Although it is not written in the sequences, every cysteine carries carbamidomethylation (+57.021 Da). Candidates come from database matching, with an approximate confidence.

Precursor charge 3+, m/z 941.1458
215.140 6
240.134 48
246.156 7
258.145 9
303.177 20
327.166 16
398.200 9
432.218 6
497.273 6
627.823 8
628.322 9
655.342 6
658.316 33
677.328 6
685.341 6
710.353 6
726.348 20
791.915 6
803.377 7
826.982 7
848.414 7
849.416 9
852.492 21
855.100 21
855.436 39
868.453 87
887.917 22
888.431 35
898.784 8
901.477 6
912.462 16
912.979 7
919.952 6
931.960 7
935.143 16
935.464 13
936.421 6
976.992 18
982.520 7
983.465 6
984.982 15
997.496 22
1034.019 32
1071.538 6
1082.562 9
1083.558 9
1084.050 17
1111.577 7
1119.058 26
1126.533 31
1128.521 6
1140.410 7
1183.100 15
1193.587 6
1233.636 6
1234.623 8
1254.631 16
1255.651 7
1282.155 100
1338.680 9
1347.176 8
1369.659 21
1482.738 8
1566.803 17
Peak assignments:
- b2-H2O, 240.13
- b2, 258.15
- y2, 303.18
- PTQ internal, 327.17
- y3, 432.22
- PTQAV internal, 497.27
- y10++, 627.82
- y10++ isotope, 628.32
- b6, 655.34
- y5, 658.32
- y11++, 685.34
- y22+++, 855.10
- y14++, 855.44
- y7, 868.45
- b16++, 912.46
- y15++, 919.95
- precursor-NH3+++, 935.14
- b17++, 976.99
- b9, 982.52
- y8, 997.50
- y17++, 1034.02
- y18++, 1083.56
- b10, 1111.58
- y19++, 1119.06
- y9, 1126.53
- y20++, 1183.10
- y21++, 1233.64
- y10, 1254.63
- y22++, 1282.16
- b12, 1338.68
- y11, 1369.66
- y12, 1482.74
- b14, 1566.80
Assignment: KEPTQAVVEEQVLDKEEPLPEEQR selected as M+1
Match probability: 90%
Chemical formula: C121H198N32O45; Calculated monoisotopic mass: 2819.4189 Da; Intensity explained: 69%; Backbone bonds with an ion: 17 of 23; Observed mass: 2820.416 Da (M+1 peak)

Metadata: The sample was obtained from Homo sapiens. Sample conditions: material: lung tissue; clinical group: adjacent non-malignant lung tissue; method: nanoLC-MS/MS, Q Exactive Plus, data-dependent, label-free. Digested with trypsin. Ion dissociation was performed by HCD.